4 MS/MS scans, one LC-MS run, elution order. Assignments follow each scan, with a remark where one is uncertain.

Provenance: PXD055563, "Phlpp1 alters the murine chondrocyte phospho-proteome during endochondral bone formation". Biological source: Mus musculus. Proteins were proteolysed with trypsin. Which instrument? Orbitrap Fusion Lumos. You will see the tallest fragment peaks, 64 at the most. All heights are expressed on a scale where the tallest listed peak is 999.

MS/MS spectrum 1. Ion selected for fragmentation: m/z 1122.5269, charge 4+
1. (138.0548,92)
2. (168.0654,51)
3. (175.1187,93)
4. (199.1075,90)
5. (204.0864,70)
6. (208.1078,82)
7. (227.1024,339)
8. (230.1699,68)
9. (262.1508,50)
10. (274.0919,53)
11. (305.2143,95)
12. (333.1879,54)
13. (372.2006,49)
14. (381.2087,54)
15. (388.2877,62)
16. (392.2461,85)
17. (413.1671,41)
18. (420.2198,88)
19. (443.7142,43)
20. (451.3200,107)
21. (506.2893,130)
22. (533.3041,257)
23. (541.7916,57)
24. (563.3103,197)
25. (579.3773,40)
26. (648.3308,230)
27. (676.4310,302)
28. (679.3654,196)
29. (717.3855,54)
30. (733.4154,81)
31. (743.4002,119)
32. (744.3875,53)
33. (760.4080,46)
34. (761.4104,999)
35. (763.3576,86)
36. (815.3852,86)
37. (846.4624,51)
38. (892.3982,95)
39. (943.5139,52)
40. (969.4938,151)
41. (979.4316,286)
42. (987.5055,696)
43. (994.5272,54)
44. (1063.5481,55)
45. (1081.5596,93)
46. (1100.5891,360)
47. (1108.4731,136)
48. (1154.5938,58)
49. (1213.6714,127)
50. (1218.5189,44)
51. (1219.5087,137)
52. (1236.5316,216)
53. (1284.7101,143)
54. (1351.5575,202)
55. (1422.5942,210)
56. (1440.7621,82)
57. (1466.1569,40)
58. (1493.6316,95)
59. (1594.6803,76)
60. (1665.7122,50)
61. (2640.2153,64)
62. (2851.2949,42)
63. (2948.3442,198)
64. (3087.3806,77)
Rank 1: [TMTpro]-SNGPTPELLASS[Phospho]PPDNK[TMTpro]SPDEATAADQESEDDLSASR [likely]; alternatively [TMTpro]-SNGPTPELLASSPPDNK[TMTpro]S[Phospho]PDEATAADQESEDDLSASR [long shot]; alternatively [TMTpro]-SNGPTPELLAS[Phospho]SPPDNK[TMTpro]SPDEATAADQESEDDLSASR [long shot]
Marked peaks, taking the likeliest candidate:
1. (138.0548,92) = ?
2. (168.0654,51) = ?
3. (175.1187,93) = y1
4. (199.1075,90) = int PT
5. (204.0864,70) = ?
6. (208.1078,82) = ?
7. (227.1024,339) = int PE
8. (230.1699,68) = ?
9. (262.1508,50) = y2
10. (274.0919,53) = ?
11. (305.2143,95) = intact tag
12. (333.1879,54) = y3
13. (372.2006,49) = ?
14. (381.2087,54) = ?
15. (388.2877,62) = ?
16. (392.2461,85) = b1
17. (413.1671,41) = int PDEA
18. (420.2198,88) = y4
19. (443.7142,43) = ?
20. (451.3200,107) = ?
21. (506.2893,130) = b2
22. (533.3041,257) = y5
23. (541.7916,57) = ?
24. (563.3103,197) = b3
25. (579.3773,40) = ?
26. (648.3308,230) = y6
27. (676.4310,302) = ?
28. (679.3654,196) = ?
29. (717.3855,54) = ?
30. (733.4154,81) = a5
31. (743.4002,119) = b5-H2O
32. (744.3875,53) = b5-NH3
33. (760.4080,46) = ?
34. (761.4104,999) = b5
35. (763.3576,86) = y7
36. (815.3852,86) = ?
37. (846.4624,51) = int PDNK[TMTpro]S
38. (892.3982,95) = y8
39. (943.5139,52) = int PPDNK[TMTpro]S
40. (969.4938,151) = b7-H2O
41. (979.4316,286) = y9
42. (987.5055,696) = b7
43. (994.5272,54) = ?
44. (1063.5481,55) = ?
45. (1081.5596,93) = ?
46. (1100.5891,360) = b8
47. (1108.4731,136) = y10
48. (1154.5938,58) = ?
49. (1213.6714,127) = b9
50. (1218.5189,44) = y11-H2O
51. (1219.5087,137) = y11-NH3
52. (1236.5316,216) = y11
53. (1284.7101,143) = b10
54. (1351.5575,202) = y12
55. (1422.5942,210) = y13
56. (1440.7621,82) = b12-H3PO4
57. (1466.1569,40) = ?
58. (1493.6316,95) = y14
59. (1594.6803,76) = y15
60. (1665.7122,50) = y16
61. (2640.2153,64) = y22
62. (2851.2949,42) = ?
63. (2948.3442,198) = ?
64. (3087.3806,77) = ?

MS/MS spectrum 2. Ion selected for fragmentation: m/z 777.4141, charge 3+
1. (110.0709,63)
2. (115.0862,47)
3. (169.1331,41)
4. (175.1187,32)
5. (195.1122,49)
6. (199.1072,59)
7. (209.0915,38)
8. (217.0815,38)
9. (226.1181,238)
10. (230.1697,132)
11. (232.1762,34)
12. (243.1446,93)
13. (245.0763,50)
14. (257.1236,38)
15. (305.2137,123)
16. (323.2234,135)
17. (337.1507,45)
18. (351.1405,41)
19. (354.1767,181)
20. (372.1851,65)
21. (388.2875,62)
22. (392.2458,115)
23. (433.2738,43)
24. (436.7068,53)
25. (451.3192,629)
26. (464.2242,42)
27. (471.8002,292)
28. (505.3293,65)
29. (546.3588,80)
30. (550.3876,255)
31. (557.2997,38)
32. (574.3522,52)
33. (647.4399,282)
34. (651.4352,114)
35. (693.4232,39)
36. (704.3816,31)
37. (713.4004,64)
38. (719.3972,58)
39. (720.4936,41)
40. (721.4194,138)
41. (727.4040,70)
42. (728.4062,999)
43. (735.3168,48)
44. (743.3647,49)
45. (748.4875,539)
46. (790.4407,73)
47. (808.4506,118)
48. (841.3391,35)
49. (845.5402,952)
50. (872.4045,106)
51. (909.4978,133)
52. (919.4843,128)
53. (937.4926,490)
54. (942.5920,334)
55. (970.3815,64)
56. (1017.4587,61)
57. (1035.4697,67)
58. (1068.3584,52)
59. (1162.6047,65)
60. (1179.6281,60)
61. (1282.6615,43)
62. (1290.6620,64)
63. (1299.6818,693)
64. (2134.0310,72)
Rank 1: [TMTpro]-SLS[Phospho]FSEPQQPPPTVK[TMTpro] [very likely]; alternatively [TMTpro]-SLSFS[Phospho]EPQQPPPTVK[TMTpro] [long shot]
Marked peaks, taking the likeliest candidate:
1. (110.0709,63) = ?
2. (115.0862,47) = ?
3. (169.1331,41) = ?
4. (175.1187,32) = ?
5. (195.1122,49) = int PP
6. (199.1072,59) = int PT
7. (209.0915,38) = ?
8. (217.0815,38) = int SE
9. (226.1181,238) = int PQ
10. (230.1697,132) = ?
11. (232.1762,34) = ?
12. (243.1446,93) = ?
13. (245.0763,50) = ?
14. (257.1236,38) = int QQ
15. (305.2137,123) = intact tag
16. (323.2234,135) = ?
17. (337.1507,45) = ?
18. (351.1405,41) = ?
19. (354.1767,181) = int PQQ
20. (372.1851,65) = ?
21. (388.2875,62) = ?
22. (392.2458,115) = b1
23. (433.2738,43) = ?
24. (436.7068,53) = ?
25. (451.3192,629) = y1
26. (464.2242,42) = ?
27. (471.8002,292) = y6²⁺
28. (505.3293,65) = b2
29. (546.3588,80) = ?
30. (550.3876,255) = y2
31. (557.2997,38) = ?
32. (574.3522,52) = b3-H3PO4
33. (647.4399,282) = ?
34. (651.4352,114) = y3
35. (693.4232,39) = ?
36. (704.3816,31) = ?
37. (713.4004,64) = ?
38. (719.3972,58) = ?
39. (720.4936,41) = ?
40. (721.4194,138) = b4-H3PO4
41. (727.4040,70) = ?
42. (728.4062,999) = ?
43. (735.3168,48) = ?
44. (743.3647,49) = ?
45. (748.4875,539) = y4
46. (790.4407,73) = ?
47. (808.4506,118) = b5-H3PO4
48. (841.3391,35) = ?
49. (845.5402,952) = y5
50. (872.4045,106) = ?
51. (909.4978,133) = ?
52. (919.4843,128) = ?
53. (937.4926,490) = b6-H3PO4
54. (942.5920,334) = y6
55. (970.3815,64) = ?
56. (1017.4587,61) = b6-H2O
57. (1035.4697,67) = b6
58. (1068.3584,52) = ?
59. (1162.6047,65) = b8-H3PO4
60. (1179.6281,60) = ?
61. (1282.6615,43) = ?
62. (1290.6620,64) = b9-H3PO4
63. (1299.6818,693) = ?
64. (2134.0310,72) = ?

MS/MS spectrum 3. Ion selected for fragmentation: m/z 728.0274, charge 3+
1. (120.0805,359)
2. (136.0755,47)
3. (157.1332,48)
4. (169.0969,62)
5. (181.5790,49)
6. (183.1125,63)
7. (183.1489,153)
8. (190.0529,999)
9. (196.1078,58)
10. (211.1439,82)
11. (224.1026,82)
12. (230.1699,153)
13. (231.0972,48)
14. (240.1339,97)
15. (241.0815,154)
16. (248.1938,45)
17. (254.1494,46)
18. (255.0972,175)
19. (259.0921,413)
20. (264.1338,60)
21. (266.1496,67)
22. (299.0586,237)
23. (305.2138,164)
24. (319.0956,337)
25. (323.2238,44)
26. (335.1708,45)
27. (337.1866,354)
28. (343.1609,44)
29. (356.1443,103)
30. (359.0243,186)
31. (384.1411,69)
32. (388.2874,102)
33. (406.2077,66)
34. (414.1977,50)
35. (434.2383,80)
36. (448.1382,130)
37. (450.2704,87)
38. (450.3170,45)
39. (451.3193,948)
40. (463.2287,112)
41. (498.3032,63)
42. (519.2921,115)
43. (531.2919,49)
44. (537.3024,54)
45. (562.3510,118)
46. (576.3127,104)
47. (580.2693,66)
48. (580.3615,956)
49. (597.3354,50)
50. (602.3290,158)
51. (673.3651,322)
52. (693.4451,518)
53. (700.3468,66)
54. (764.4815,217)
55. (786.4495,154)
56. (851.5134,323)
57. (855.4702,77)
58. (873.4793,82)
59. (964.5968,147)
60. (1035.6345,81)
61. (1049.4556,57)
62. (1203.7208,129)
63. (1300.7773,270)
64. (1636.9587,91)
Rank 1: [Acetyl]-M[Oxidation]EEPLGS[Phospho]PPAALSALEK[TMTpro] [near certain]
Marked peaks:
1. (120.0805,359) = ?
2. (136.0755,47) = ?
3. (157.1332,48) = ?
4. (169.0969,62) = int PA
5. (181.5790,49) = ?
6. (183.1125,63) = ?
7. (183.1489,153) = int PL-CO
8. (190.0529,999) = b1
9. (196.1078,58) = ?
10. (211.1439,82) = int PL
11. (224.1026,82) = ?
12. (230.1699,153) = ?
13. (231.0972,48) = int EE-CO
14. (240.1339,97) = int PAA
15. (241.0815,154) = int EE-H2O
16. (248.1938,45) = ?
17. (254.1494,46) = ?
18. (255.0972,175) = b2-CH4SO
19. (259.0921,413) = int EE
20. (264.1338,60) = ?
21. (266.1496,67) = int PPA
22. (299.0586,237) = ?
23. (305.2138,164) = intact tag
24. (319.0956,337) = b2
25. (323.2238,44) = ?
26. (335.1708,45) = ?
27. (337.1866,354) = int PPAA
28. (343.1609,44) = ?
29. (356.1443,103) = int EEP
30. (359.0243,186) = ?
31. (384.1411,69) = b3-CH4SO
32. (388.2874,102) = ?
33. (406.2077,66) = ?
34. (414.1977,50) = ?
35. (434.2383,80) = ?
36. (448.1382,130) = b3
37. (450.2704,87) = int PPAAL
38. (450.3170,45) = ?
39. (451.3193,948) = y1
40. (463.2287,112) = ?
41. (498.3032,63) = ?
42. (519.2921,115) = ?
43. (531.2919,49) = ?
44. (537.3024,54) = int PPAALS
45. (562.3510,118) = y2-H2O
46. (576.3127,104) = ?
47. (580.2693,66) = ?
48. (580.3615,956) = y2
49. (597.3354,50) = ?
50. (602.3290,158) = ?
51. (673.3651,322) = ?
52. (693.4451,518) = y3
53. (700.3468,66) = ?
54. (764.4815,217) = y4
55. (786.4495,154) = ?
56. (851.5134,323) = y5
57. (855.4702,77) = ?
58. (873.4793,82) = ?
59. (964.5968,147) = y6
60. (1035.6345,81) = y7
61. (1049.4556,57) = b10-H3PO4
62. (1203.7208,129) = y9
63. (1300.7773,270) = y10
64. (1636.9587,91) = y14-H3PO4

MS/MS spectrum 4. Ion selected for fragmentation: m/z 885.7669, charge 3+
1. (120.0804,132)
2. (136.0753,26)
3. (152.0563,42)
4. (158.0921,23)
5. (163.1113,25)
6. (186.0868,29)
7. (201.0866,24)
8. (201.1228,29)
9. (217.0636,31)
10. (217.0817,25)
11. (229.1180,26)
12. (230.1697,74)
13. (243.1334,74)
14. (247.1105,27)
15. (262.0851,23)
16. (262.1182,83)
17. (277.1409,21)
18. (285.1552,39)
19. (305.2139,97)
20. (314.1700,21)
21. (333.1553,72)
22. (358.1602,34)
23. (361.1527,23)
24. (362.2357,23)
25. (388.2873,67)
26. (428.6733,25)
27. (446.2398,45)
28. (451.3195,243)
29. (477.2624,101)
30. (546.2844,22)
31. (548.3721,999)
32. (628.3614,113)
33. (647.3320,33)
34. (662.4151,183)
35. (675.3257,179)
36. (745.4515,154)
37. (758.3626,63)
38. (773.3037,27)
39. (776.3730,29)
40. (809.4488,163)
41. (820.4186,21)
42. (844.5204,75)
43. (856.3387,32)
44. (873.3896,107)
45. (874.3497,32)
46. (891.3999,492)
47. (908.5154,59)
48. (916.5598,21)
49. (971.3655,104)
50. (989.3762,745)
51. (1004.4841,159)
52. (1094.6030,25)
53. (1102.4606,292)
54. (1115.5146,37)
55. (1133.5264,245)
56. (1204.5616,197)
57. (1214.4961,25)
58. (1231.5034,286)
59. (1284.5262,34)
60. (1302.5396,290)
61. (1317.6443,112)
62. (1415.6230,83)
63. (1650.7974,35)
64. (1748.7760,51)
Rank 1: [TMTpro]-GDS[Phospho]ETDLEALFNAVM[Oxidation]NPK[TMTpro] [near certain]
Marked peaks:
1. (120.0804,132) = F immonium
2. (136.0753,26) = ?
3. (152.0563,42) = ?
4. (158.0921,23) = int NA-CO
5. (163.1113,25) = ?
6. (186.0868,29) = int NA
7. (201.0866,24) = int EA
8. (201.1228,29) = int DL-CO
9. (217.0636,31) = ?
10. (217.0817,25) = int TD
11. (229.1180,26) = int DL
12. (230.1697,74) = ?
13. (243.1334,74) = int LE
14. (247.1105,27) = int VM[Oxidation]
15. (262.0851,23) = int M[Oxidation]N
16. (262.1182,83) = int FN
17. (277.1409,21) = ?
18. (285.1552,39) = int NAV
19. (305.2139,97) = intact tag
20. (314.1700,21) = int LEA
21. (333.1553,72) = int FNA
22. (358.1602,34) = int DLE
23. (361.1527,23) = int VM[Oxidation]N
24. (362.2357,23) = b1
25. (388.2873,67) = ?
26. (428.6733,25) = ?
27. (446.2398,45) = int ALFN
28. (451.3195,243) = y1
29. (477.2624,101) = b2
30. (546.2844,22) = b3-H3PO4
31. (548.3721,999) = y2
32. (628.3614,113) = ?
33. (647.3320,33) = ?
34. (662.4151,183) = y3
35. (675.3257,179) = b4-H3PO4
36. (745.4515,154) = y4-CH4SO
37. (758.3626,63) = ?
38. (773.3037,27) = b4
39. (776.3730,29) = b5-H3PO4
40. (809.4488,163) = y4
41. (820.4186,21) = ?
42. (844.5204,75) = y5-CH4SO
43. (856.3387,32) = b5-H2O
44. (873.3896,107) = ?
45. (874.3497,32) = b5
46. (891.3999,492) = b6-H3PO4
47. (908.5154,59) = y5
48. (916.5598,21) = ?
49. (971.3655,104) = b6-H2O
50. (989.3762,745) = b6
51. (1004.4841,159) = b7-H3PO4
52. (1094.6030,25) = ?
53. (1102.4606,292) = b7
54. (1115.5146,37) = ?
55. (1133.5264,245) = b8-H3PO4
56. (1204.5616,197) = b9-H3PO4
57. (1214.4961,25) = ?
58. (1231.5034,286) = b8
59. (1284.5262,34) = b9-H2O
60. (1302.5396,290) = b9
61. (1317.6443,112) = b10-H3PO4
62. (1415.6230,83) = b10
63. (1650.7974,35) = ?
64. (1748.7760,51) = ?